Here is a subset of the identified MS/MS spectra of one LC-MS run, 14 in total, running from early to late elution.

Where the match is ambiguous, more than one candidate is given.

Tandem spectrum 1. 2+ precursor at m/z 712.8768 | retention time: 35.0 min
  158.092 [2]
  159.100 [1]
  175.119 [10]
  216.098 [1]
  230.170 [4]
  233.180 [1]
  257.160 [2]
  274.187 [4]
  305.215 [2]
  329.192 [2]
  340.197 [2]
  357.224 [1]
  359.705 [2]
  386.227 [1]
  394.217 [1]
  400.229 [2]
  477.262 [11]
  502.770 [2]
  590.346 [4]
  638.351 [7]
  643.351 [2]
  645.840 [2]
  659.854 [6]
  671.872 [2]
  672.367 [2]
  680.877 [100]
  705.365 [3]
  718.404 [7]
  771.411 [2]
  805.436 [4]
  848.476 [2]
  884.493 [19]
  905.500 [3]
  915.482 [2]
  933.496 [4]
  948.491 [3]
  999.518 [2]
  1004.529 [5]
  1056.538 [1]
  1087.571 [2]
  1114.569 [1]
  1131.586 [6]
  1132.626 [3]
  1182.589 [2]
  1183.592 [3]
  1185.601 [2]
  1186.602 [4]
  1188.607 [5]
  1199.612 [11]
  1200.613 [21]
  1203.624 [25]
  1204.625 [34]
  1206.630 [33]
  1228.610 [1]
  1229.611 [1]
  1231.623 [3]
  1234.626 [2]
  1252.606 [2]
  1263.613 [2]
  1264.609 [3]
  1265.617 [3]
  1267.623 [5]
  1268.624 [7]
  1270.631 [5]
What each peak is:
  175.119 y1
  274.187 y2
  948.491 y8
  477.262 b2
  590.346 b3
  718.404 b4
  805.436 b5
  933.496 b6
  1004.529 b7
  158.092 y1-NH3
  257.160 y2-NH3
  357.224 y3-CH4SO
  643.351 y6-CH4SO
  771.411 y7-CH4SO
  884.493 y8-CH4SO
  999.518 y9-CH4SO
  915.482 b6-H2O
  1087.571 b8-CH4SO
  905.500 a6
  680.877 p-CH4SO(2+)
  305.215 tag ion
Ranked matches:
- (tmtpro)-GDLQSQAM(ox)VR: 90%
Modified residues: a TMTpro tag on the N-terminus and oxidation on M8 | Bond coverage: 8 of 9 | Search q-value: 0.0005 | Stretches of unproven order: G1-D2

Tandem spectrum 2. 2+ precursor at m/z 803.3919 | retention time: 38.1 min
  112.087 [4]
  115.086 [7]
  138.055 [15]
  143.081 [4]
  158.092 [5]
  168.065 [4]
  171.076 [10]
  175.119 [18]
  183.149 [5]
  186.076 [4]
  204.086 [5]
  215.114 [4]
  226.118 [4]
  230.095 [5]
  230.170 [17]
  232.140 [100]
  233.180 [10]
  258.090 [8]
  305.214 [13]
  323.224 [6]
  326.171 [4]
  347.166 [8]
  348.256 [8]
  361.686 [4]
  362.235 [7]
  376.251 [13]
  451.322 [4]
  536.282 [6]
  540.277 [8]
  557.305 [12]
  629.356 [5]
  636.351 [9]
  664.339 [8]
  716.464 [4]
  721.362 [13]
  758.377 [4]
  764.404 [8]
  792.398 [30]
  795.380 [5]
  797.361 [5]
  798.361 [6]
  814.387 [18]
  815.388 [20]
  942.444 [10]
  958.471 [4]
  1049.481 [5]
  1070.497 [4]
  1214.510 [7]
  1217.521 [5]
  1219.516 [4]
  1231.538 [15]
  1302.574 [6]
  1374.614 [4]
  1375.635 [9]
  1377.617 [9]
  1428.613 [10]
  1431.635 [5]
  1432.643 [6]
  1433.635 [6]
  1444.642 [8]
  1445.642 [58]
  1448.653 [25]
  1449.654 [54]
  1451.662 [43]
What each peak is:
  175.119 y1
  232.140 y2
  347.166 y3
  557.305 y5
  814.387 y7
  942.444 y9
  1070.497 y10
  376.251 b1
  536.282 b2
  664.339 b3
  721.362 b4
  792.398 b5
  1049.481 b7
  158.092 y1-NH3
  215.114 y2-NH3
  540.277 y5-NH3
  797.361 y7-NH3
  348.256 a1
  636.351 a3
  764.404 a5
  226.118 internal GAP
  326.171 internal PID
  112.087 immonium R-NH3
  305.214 tag ion
Ranked matches:
- (tmtpro)-AC(cam)QGAPC(cam)PIDGR: 99%
Modified residues: a TMTpro tag on the N-terminus, carbamidomethylation on C2 and carbamidomethylation on C7 | Bond coverage: 9 of 11 | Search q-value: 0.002 | Stretches of unproven order: P6-C7, P8-I9

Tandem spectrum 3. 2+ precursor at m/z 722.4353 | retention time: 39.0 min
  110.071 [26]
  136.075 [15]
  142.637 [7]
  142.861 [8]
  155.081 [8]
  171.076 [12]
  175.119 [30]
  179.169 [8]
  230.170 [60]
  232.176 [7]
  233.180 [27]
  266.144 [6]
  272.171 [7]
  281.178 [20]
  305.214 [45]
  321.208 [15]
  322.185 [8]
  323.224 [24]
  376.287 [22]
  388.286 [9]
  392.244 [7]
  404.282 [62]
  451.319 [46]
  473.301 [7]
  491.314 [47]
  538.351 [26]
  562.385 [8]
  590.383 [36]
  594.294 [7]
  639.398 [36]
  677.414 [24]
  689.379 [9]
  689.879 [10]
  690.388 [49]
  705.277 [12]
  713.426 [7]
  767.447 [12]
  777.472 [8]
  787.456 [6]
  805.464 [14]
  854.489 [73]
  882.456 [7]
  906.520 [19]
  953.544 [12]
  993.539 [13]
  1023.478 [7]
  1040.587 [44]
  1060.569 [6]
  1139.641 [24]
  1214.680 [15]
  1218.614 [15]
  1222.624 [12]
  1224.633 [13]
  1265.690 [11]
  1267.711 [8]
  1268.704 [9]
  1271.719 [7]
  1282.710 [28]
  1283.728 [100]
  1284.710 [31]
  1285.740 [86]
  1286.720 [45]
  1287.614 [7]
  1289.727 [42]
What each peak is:
  451.319 y1
  538.351 y2
  639.398 y3
  854.489 y5
  1040.587 y7
  404.282 b1
  491.314 b2
  590.383 b3
  677.414 b4
  805.464 b5
  906.520 b6
  473.301 b2-H2O
  787.456 b5-H2O
  376.287 a1
  562.385 a3
  777.472 a5
  713.426 p-H2O(2+)
  305.214 tag ion
Ranked matches:
- (tmtpro)-VSVSQTSK(tmtpro): 99%
Modified residues: a TMTpro tag on the N-terminus and a TMTpro tag on K8 | Bond coverage: 7 of 7 | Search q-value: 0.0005 | Stretches of unproven order: none

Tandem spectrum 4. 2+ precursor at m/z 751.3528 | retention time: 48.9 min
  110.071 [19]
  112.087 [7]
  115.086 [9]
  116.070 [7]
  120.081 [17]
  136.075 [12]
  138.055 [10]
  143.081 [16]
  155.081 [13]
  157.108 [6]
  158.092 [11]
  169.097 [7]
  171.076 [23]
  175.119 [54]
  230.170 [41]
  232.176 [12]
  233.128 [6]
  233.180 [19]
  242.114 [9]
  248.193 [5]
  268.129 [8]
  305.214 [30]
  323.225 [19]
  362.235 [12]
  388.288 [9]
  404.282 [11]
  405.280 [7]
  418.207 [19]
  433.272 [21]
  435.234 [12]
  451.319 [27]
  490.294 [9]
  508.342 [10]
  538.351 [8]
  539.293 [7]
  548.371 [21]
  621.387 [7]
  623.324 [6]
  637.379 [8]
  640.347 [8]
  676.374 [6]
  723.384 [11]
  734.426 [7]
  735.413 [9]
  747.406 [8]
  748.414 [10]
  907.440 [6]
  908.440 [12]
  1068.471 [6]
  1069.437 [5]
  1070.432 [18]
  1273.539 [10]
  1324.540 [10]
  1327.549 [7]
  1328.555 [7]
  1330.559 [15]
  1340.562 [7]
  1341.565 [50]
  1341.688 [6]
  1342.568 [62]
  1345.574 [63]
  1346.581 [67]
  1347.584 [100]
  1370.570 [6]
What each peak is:
  175.119 y1
  435.234 y3
  1069.437 y8
  433.272 b1
  490.294 b2
  676.374 b3
  747.406 b4
  907.440 b5
  157.108 y1-H2O
  158.092 y1-NH3
  418.207 y3-NH3
  405.280 a1
  112.087 immonium R-NH3
  136.075 immonium Y
  305.214 tag ion
Ranked matches:
- (tmtpro)-QGWAC(cam)C(cam)PYR: 99%
Modified residues: a TMTpro tag on the N-terminus, carbamidomethylation on C5 and carbamidomethylation on C6 | Bond coverage: 7 of 8 | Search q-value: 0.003 | Stretches of unproven order: P7-Y8

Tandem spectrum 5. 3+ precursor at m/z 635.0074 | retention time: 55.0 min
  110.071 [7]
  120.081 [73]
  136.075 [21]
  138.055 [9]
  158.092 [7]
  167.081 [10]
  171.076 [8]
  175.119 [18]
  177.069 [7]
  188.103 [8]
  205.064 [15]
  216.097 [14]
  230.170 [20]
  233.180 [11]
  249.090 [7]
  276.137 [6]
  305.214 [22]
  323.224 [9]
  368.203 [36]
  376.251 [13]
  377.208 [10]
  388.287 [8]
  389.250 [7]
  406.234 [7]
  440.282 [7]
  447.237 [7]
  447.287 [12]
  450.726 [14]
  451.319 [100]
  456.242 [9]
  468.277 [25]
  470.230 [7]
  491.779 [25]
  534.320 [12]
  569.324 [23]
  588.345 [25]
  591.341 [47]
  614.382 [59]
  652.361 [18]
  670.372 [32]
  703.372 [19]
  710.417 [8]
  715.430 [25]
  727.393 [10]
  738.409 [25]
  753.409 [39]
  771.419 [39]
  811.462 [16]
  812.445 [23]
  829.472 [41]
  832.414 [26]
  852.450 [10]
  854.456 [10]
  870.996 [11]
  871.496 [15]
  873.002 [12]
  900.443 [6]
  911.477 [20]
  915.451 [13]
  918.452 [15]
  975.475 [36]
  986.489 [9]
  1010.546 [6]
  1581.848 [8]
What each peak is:
  451.319 y1
  614.382 y2
  715.430 y3
  829.472 y4
  468.277 b1
  569.324 b2
  670.372 b3
  771.419 b4
  918.452 b5
  975.475 b6
  811.462 y4-H2O
  812.445 y4-NH3
  406.234 y4-H2O(2+)
  652.361 b3-H2O
  753.409 b4-H2O
  854.456 b5-CH4SO
  900.443 b5-H2O
  911.477 b6-CH4SO
  1010.546 b7-CH4SO
  440.282 a1
  177.069 internal M(ox)G-CO
  188.103 internal NT-CO
  205.064 internal M(ox)G
  216.097 internal NT
  249.090 internal TM(ox)
  136.075 immonium Y
  305.214 tag ion
Ranked matches:
- (tmtpro)-YTTTM(ox)GVNTYK(tmtpro): 99%
Modified residues: a TMTpro tag on the N-terminus, oxidation on M5 and a TMTpro tag on K11 | Bond coverage: 10 of 10 | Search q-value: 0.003 | Stretches of unproven order: none

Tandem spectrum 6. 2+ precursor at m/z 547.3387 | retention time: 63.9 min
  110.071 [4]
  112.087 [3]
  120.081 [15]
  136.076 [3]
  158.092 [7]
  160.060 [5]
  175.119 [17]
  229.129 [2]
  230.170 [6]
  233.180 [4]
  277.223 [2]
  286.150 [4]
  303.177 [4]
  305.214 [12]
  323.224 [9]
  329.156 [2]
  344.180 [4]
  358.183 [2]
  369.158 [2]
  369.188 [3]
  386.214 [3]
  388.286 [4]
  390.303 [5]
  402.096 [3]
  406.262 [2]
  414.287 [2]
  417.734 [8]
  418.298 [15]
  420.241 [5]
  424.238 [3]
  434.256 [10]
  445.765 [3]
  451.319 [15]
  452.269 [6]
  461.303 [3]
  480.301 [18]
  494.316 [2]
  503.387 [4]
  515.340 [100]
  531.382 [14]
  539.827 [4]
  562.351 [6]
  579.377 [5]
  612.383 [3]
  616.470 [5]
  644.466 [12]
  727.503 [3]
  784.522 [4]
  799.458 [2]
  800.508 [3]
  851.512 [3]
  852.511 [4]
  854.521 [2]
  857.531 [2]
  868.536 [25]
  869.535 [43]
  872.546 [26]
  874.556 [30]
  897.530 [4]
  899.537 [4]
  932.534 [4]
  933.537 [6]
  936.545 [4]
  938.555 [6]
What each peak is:
  175.119 y1
  303.177 y3
  418.298 b1
  531.382 b2
  644.466 b3
  158.092 y1-NH3
  229.129 y2-NH3
  286.150 y3-NH3
  386.214 y4-CH4SO
  612.383 y6-CH4SO
  727.503 b4-CH4SO
  784.522 b5-CH4SO
  390.303 a1
  503.387 a2
  616.470 a3
  515.340 p-CH4SO(2+)
  112.087 immonium R-NH3
  305.214 tag ion
Ranked matches:
- (tmtpro)-LLLM(ox)GAR: 90%
Modified residues: a TMTpro tag on the N-terminus and oxidation on M4 | Bond coverage: 5 of 6 | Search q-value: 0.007 | Stretches of unproven order: G5-A6

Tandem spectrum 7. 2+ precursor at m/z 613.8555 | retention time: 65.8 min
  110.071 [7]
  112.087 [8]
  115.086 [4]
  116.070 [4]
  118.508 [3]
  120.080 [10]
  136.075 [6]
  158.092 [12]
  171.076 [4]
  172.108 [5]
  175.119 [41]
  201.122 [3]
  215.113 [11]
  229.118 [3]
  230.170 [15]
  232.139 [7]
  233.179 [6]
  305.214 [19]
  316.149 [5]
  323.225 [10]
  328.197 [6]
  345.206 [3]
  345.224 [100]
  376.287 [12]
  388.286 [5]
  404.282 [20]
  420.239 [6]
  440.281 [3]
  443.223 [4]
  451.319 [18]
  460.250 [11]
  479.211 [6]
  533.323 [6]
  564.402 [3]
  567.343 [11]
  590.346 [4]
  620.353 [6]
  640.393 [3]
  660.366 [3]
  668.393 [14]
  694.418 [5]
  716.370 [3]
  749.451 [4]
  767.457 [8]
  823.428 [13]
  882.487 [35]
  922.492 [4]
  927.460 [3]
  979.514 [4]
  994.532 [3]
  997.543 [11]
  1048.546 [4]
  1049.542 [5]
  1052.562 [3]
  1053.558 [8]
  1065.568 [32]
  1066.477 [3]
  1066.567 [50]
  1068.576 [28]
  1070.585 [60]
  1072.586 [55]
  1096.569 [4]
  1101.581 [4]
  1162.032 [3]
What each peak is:
  175.119 y1
  232.139 y2
  345.224 y3
  460.250 y4
  660.366 y6
  823.428 y7
  404.282 b1
  567.343 b2
  668.393 b3
  767.457 b4
  882.487 b5
  158.092 y1-NH3
  215.113 y2-NH3
  328.197 y3-NH3
  443.223 y4-NH3
  749.451 b4-H2O
  376.287 a1
  640.393 a3
  201.122 internal TV
  229.118 internal DL
  316.149 internal TVD
  479.211 internal YTVD
  112.087 immonium R-NH3
  136.075 immonium Y
  305.214 tag ion
Ranked matches:
- (tmtpro)-VYTVDLGR: 99%
Modified residues: a TMTpro tag on the N-terminus | Bond coverage: 7 of 7 | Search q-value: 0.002 | Stretches of unproven order: none

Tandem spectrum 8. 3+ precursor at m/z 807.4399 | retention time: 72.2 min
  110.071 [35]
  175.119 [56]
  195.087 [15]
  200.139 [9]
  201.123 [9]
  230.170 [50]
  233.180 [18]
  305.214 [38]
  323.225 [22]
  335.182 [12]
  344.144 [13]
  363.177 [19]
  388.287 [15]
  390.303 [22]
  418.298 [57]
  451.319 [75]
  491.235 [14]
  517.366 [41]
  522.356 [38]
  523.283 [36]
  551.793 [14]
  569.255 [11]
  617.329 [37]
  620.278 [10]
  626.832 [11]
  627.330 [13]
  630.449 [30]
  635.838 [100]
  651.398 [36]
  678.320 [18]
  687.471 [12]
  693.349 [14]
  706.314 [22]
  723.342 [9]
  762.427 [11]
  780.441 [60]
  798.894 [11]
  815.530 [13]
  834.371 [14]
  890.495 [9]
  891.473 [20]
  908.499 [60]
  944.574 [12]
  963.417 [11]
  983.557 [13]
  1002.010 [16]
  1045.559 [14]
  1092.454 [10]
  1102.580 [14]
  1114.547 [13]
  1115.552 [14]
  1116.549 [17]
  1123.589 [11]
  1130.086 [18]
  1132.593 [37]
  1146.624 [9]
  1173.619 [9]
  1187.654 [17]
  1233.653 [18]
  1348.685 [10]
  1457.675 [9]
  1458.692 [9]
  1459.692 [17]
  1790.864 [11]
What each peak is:
  175.119 y1
  983.557 y6
  1146.624 y7
  1233.653 y8
  617.329 y8(2+)
  1348.685 y9
  1790.864 y13
  1002.010 y15(2+)
  418.298 b1
  517.366 b2
  630.449 b3
  687.471 b4
  815.530 b5
  944.574 b6
  1187.654 b8
  1123.589 b15(2+)
  390.303 a1
  305.214 tag ion
Ranked matches:
- (tmtpro)-IVLGQEQDSYGGK(tmtpro)FDR: 99%
Modified residues: a TMTpro tag on the N-terminus and a TMTpro tag on K13 | Bond coverage: 11 of 15 | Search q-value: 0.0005 | Stretches of unproven order: G11-D15

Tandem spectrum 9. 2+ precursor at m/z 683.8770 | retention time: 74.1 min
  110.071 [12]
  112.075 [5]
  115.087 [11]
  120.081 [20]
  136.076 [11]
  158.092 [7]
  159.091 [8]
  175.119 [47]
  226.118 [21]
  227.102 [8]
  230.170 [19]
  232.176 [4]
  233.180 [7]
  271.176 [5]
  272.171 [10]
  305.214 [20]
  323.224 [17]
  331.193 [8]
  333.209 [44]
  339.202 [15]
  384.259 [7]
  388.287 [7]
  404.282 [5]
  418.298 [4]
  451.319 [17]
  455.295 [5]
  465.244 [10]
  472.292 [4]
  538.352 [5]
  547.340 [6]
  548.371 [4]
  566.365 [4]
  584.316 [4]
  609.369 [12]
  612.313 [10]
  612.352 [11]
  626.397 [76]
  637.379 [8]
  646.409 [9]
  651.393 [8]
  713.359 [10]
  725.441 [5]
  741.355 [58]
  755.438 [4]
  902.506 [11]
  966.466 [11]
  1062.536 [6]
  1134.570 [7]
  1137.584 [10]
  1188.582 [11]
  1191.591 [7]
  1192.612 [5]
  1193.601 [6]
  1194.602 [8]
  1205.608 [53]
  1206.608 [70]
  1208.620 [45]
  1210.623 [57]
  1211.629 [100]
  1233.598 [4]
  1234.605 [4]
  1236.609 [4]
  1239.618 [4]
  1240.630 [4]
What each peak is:
  175.119 y1
  626.397 y5
  755.438 y6
  902.506 y7
  465.244 b1
  612.313 b2
  741.355 b3
  966.466 b5
  158.092 y1-NH3
  271.176 y2-NH3
  384.259 y3-NH3
  609.369 y5-NH3
  584.316 a2
  713.359 a3
  339.202 internal PQL
  120.081 immonium F
  305.214 tag ion
Ranked matches:
- (tmtpro)-C(cam)FEPQLLR: 98%
Modified residues: a TMTpro tag on the N-terminus and carbamidomethylation on C1 | Bond coverage: 5 of 7 | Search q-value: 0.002 | Stretches of unproven order: P4-Q5

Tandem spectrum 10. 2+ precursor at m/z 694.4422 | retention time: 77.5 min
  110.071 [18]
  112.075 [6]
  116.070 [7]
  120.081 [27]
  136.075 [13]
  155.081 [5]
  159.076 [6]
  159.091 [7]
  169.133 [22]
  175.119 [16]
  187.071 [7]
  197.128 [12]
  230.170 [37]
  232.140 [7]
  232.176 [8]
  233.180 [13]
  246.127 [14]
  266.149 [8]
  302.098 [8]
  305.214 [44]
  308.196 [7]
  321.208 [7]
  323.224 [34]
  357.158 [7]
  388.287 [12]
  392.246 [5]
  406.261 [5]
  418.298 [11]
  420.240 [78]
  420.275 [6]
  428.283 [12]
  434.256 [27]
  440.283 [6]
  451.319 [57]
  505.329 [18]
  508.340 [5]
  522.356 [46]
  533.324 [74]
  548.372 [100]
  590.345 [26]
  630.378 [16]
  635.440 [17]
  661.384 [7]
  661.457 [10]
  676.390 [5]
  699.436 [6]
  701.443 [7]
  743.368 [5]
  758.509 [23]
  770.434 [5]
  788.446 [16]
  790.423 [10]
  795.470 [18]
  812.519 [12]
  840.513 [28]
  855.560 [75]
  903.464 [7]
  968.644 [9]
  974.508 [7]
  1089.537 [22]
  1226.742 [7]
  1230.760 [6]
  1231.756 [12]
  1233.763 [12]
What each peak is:
  451.319 y1
  548.372 y2
  661.457 y3
  758.509 y4
  855.560 y5
  428.283 y5(2+)
  968.644 y6
  420.240 b1
  533.324 b2
  630.378 b3
  840.513 b5
  392.246 a1
  505.329 a2
  812.519 a5
  308.196 internal LPP
  305.214 tag ion
Ranked matches:
- (tmtpro)-DLPPLPK(tmtpro): 99%
Modified residues: a TMTpro tag on the N-terminus and a TMTpro tag on K7 | Bond coverage: 6 of 6 | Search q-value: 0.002 | Stretches of unproven order: none

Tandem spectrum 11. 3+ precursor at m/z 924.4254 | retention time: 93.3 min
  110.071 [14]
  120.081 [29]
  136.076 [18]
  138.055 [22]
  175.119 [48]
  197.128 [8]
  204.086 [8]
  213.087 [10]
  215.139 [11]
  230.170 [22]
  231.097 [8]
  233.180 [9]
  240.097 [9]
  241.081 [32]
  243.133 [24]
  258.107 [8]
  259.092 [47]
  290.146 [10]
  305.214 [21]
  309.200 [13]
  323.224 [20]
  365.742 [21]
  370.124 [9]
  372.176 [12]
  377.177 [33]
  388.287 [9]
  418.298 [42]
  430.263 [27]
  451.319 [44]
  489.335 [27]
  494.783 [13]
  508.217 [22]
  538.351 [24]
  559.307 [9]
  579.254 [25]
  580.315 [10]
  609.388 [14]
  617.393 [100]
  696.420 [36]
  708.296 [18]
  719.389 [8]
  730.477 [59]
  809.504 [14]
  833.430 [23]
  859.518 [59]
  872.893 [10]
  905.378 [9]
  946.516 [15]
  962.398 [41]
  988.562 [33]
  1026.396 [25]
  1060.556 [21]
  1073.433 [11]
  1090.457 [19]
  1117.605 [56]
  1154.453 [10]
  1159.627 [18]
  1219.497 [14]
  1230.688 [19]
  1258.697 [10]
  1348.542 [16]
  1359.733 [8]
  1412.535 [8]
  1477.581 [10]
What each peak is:
  175.119 y1
  290.146 y2
  377.177 y3
  508.217 y4
  579.254 y5
  708.296 y6
  1026.396 y9
  1154.453 y10
  1412.535 y12
  418.298 b1
  489.335 b2
  617.393 b3
  730.477 b4
  859.518 b5
  988.562 b6
  1117.605 b7
  1230.688 b8
  1359.733 b9
  905.378 y8-CH4SO
  962.398 y9-CH4SO
  1090.457 y10-CH4SO
  1219.497 y11-CH4SO
  1348.542 y12-CH4SO
  1477.581 y13-CH4SO
  215.139 internal LE-CO
  231.097 internal EE-CO
  240.097 internal EQ-H2O
  241.081 internal EE-H2O
  243.133 internal LE
  258.107 internal EQ
  259.092 internal EE
  372.176 internal LEE
  305.214 tag ion
Ranked matches:
- (tmtpro)-IAQLEEELEEEQGNM(ox)EAMSDR: 99%
Modified residues: a TMTpro tag on the N-terminus and oxidation on M15 | Bond coverage: 17 of 20 | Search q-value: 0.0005 | Stretches of unproven order: G13-M15

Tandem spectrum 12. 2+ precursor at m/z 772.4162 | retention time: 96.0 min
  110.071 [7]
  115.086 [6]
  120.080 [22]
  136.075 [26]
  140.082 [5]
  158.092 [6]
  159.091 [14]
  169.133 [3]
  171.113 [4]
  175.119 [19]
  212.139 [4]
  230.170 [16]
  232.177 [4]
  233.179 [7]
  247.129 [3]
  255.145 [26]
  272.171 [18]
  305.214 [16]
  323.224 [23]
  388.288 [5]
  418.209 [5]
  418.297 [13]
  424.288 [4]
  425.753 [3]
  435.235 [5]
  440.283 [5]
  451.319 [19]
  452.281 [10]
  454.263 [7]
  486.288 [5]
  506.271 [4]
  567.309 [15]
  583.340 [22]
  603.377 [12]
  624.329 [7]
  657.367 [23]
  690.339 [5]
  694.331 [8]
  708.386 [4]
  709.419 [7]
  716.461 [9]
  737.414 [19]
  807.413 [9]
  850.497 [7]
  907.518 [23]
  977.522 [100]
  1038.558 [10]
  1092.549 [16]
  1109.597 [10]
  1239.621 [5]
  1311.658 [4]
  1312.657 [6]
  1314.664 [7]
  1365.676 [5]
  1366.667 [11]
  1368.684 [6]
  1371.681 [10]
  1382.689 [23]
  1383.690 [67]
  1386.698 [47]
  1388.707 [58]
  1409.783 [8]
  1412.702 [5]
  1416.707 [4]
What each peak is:
  175.119 y1
  272.171 y2
  435.235 y3
  506.271 y4
  694.331 y6
  807.413 y7
  977.522 y9
  1092.549 y10
  452.281 b1
  567.309 b2
  624.329 b3
  737.414 b4
  850.497 b5
  907.518 b6
  1038.558 b7
  1109.597 b8
  158.092 y1-NH3
  255.145 y2-NH3
  418.209 y3-NH3
  424.288 a1
  709.419 a4
  171.113 internal GI
  120.080 immonium F
  136.075 immonium Y
  305.214 tag ion
Ranked matches:
- (tmtpro)-FDGILGMAYPR: 99%
Modified residues: a TMTpro tag on the N-terminus | Bond coverage: 10 of 10 | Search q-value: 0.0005 | Stretches of unproven order: none

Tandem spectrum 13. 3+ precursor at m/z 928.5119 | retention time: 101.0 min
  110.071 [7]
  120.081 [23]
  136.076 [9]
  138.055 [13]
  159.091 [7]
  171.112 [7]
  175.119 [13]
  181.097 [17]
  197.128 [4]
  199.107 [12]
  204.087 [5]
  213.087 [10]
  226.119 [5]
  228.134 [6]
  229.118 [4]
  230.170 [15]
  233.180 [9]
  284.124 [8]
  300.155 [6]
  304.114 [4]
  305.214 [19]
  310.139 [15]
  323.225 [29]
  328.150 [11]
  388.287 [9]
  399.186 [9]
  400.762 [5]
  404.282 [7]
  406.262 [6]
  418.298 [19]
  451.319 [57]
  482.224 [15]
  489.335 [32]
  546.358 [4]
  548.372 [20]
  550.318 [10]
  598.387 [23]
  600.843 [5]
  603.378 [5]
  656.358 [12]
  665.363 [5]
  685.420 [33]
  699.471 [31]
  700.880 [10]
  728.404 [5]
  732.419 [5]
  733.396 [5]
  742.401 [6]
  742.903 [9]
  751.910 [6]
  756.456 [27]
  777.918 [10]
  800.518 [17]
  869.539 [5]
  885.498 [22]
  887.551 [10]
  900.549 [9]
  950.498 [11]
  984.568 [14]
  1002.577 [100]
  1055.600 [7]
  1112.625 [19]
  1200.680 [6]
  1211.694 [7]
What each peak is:
  451.319 y1
  598.387 y2
  685.420 y3
  756.456 y4
  885.498 y5
  984.568 y6
  1055.600 y7
  1112.625 y8
  1211.694 y9
  418.298 b1
  489.335 b2
  699.471 b4
  800.518 b5
  887.551 b6
  1002.577 b7
  1200.680 b9
  869.539 b6-H2O
  171.112 internal AV
  181.097 internal PT-H2O
  199.107 internal PT
  213.087 internal DP
  228.134 internal AVG
  229.118 internal VE
  300.155 internal AVE
  304.114 internal TSD
  310.139 internal PTE-H2O
  328.150 internal PTE
  399.186 internal PTEA
  120.081 immonium F
  305.214 tag ion
Ranked matches:
- (tmtpro)-LAPITSDPTEATAVGAVEASFK(tmtpro): 99%
Modified residues: a TMTpro tag on the N-terminus and a TMTpro tag on K22 | Bond coverage: 16 of 21 | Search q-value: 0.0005 | Stretches of unproven order: P3-I4, P8-T9, E10-A13

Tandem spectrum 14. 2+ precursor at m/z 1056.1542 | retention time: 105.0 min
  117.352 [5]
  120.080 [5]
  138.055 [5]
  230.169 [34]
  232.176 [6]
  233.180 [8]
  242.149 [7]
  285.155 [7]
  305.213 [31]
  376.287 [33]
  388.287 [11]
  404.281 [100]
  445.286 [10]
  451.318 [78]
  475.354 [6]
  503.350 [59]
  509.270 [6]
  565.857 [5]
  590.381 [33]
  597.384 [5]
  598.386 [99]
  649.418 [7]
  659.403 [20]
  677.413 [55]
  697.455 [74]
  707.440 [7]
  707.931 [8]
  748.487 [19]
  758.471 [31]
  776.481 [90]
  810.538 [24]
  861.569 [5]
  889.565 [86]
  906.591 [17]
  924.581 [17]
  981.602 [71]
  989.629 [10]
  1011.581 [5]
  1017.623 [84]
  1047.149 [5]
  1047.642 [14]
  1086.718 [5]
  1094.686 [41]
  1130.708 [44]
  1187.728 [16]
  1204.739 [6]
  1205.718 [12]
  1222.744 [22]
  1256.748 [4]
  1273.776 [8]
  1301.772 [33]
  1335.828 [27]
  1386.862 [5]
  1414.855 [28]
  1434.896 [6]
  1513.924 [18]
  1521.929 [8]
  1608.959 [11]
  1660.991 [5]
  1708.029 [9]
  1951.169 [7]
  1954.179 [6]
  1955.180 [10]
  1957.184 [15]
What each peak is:
  451.318 y1
  598.386 y2
  697.455 y3
  810.538 y4
  924.581 y5
  981.602 y6
  1094.686 y7
  1222.744 y8
  1335.828 y9
  1434.896 y10
  1521.929 y11
  1608.959 y12
  1708.029 y13
  404.281 b1
  503.350 b2
  590.381 b3
  677.413 b4
  776.481 b5
  889.565 b6
  1017.623 b7
  1130.708 b8
  1187.728 b9
  1301.772 b10
  1414.855 b11
  1513.924 b12
  1660.991 b13
  1205.718 y8-NH3
  659.403 b4-H2O
  758.471 b5-H2O
  376.287 a1
  475.354 a2
  649.418 a4
  748.487 a5
  861.569 a6
  989.629 a7
  1273.776 a10
  1386.862 a11
  1047.149 p-H2O(2+)
  1047.642 p-NH3(2+)
  242.149 internal LQ
  285.155 internal LGN
  120.080 immonium F
  305.213 tag ion
Ranked matches:
- (tmtpro)-VVSSVLQLGNIVFK(tmtpro): 99%
Modified residues: a TMTpro tag on the N-terminus and a TMTpro tag on K14 | Bond coverage: 13 of 13 | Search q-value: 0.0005 | Stretches of unproven order: none

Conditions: Sampled organism(s): Homo sapiens. The digestion used trypsin. Recorded with HCD fragmentation (instrument: Orbitrap Exploris 480).